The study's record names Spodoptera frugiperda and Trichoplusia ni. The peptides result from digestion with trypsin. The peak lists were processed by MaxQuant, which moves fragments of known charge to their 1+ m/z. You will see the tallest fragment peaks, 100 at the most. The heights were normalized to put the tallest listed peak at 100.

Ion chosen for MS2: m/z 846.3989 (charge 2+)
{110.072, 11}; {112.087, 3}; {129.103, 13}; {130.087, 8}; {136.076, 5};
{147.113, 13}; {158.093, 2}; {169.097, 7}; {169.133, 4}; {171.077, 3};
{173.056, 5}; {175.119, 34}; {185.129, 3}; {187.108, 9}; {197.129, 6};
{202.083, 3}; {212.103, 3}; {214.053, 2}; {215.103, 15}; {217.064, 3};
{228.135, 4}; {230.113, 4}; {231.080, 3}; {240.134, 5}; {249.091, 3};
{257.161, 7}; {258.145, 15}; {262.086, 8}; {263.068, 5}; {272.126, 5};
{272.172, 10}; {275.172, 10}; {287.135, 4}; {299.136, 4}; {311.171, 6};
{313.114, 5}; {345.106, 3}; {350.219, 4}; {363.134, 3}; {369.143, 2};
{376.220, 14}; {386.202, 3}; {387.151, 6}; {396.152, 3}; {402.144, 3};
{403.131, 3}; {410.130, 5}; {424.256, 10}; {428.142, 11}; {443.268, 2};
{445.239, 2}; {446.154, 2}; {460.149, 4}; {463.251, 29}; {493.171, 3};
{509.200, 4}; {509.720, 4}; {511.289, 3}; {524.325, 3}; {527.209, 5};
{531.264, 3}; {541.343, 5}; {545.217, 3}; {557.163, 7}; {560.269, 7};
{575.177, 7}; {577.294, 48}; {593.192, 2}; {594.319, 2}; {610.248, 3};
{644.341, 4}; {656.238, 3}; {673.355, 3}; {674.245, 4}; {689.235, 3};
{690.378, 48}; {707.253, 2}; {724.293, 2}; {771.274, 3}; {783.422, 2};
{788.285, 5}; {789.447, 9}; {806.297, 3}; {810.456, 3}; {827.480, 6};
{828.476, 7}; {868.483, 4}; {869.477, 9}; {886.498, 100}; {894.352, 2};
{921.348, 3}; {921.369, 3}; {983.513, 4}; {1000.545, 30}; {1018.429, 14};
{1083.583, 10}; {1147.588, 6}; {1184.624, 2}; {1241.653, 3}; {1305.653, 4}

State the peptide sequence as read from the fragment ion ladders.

Since the precursor at m/z 846.3989 has charge 2+, its neutral mass is 1690.783 Da.

y ions: C-terminus first, starting mass water plus a proton (19.018):
y1 147.113: +128.095 = K
y2 275.172: +128.059 = Q
y3 376.220: +101.048 = T
y4 463.251: +87.031 = S
y5 577.294: +114.043 = N
y6 690.378: +113.084 = L/I
y7 789.447: +99.069 = V
y8 886.498: +97.051 = P
y9 1000.545: +114.047 = N
y10 1147.588: +147.043 = M(+15.99)
y12 1305.653: +158.065 = a gap, perhaps A + S, or G + T
Interval from the last y ion to the full peptide (MH+): 386.14 = residues not identified by this step

b ions in order from the N-terminus, measured from a proton (1.007):
b2 215.103: +214.096 = a gap, perhaps D + V
b3 272.126: +57.023 = G
b4 387.151: +115.025 = D
b6 545.217: +158.066 = a gap, perhaps A + S, or G + T
b8 806.297: +261.080 = a gap, perhaps C(+57.02) + T, or M(+15.99) + N

Reading, N- to C-terminus: [gap 214.096]GD[gap 158.066]M[+15.9949]NPVLNSTQK (unresolved stretches are given as masses). L is written for L/I.

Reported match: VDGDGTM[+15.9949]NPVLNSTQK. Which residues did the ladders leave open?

- VD: calculated 214.095, observed 214.096
- GT: calculated 158.069, observed 158.066
The whole peptide comes to 1690.783 Da, against 1690.783 measured.

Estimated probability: 0.99
Peaks accounted for: y1-H2O at 129.103 | y1-NH3 at 130.087 | y1 at 147.113 | int PV-CO at 169.133 | int DG at 173.056 | a2 at 187.108 | int PV at 197.129 | int NS at 202.083 | int NP at 212.103 | b2 at 215.103 | int LN at 228.135 | int TQ at 230.113 | int TM[+15.9949]-H2O at 231.080 | int TM[+15.9949] at 249.091 | y2-H2O at 257.161 | y2-NH3 at 258.145 | int M[+15.9949]N at 262.086 | b3 at 272.126 | y2 at 275.172 | int NPV at 311.171 | int DGDG at 345.106 | int TM[+15.9949]N at 363.134 | b4-H2O at 369.143 | y3 at 376.220 | b4 at 387.151 | int NPVL at 424.256 | y4-H2O at 445.239 | y4 at 463.251 | int PVLNS at 511.289 | b6-H2O at 527.209 | b6 at 545.217 | y5-NH3 at 560.269 | y5 at 577.294 | y6-NH3 at 673.355 | b7-H2O at 674.245 | y6 at 690.378 | b8-H2O at 788.285 | y7 at 789.447 | b8 at 806.297 | y8-H2O at 868.483 | y8-NH3 at 869.477 | y8 at 886.498 | y9-NH3 at 983.513 | y9 at 1000.545 | y10-CH4SO at 1083.583 | y10 at 1147.588 | y11-CH4SO at 1184.624 | y12-CH4SO at 1241.653 | y12 at 1305.653